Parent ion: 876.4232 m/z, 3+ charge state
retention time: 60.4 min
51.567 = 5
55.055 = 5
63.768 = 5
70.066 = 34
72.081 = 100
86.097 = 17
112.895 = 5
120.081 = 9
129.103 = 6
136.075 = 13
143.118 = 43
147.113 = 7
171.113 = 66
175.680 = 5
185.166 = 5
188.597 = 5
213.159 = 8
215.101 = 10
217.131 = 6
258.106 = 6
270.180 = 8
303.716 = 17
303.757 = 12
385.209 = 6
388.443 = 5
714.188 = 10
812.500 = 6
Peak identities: 70.07 imm(P) | 72.08 imm(V) | 86.10 imm(L/I) | 120.08 imm(F) | 129.10 y1-H2O+ | 136.08 imm(Y) | 143.12 a2+ | 147.11 y1+ | 171.11 b2+ | 215.10 int(VD) | 270.18 b3+ | 385.21 b4+
Call: VAVDPFDAQGHPYGEGVPSLQNAMK
Probability: 60%
Observed mass: 2626.248 Da

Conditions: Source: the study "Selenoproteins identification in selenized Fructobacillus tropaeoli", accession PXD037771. Sample: Fructobacillus tropaeoli. The sample: strain: CRL 2034; material: cell-free extract; medium: MRSf; time: 24 h growth; extract: size-exclusion chromatography selenium peak fraction, trypsin digest. Digestion enzyme: trypsin. The measurements used Q Exactive HF as the mass spectrometer and HCD for fragmentation.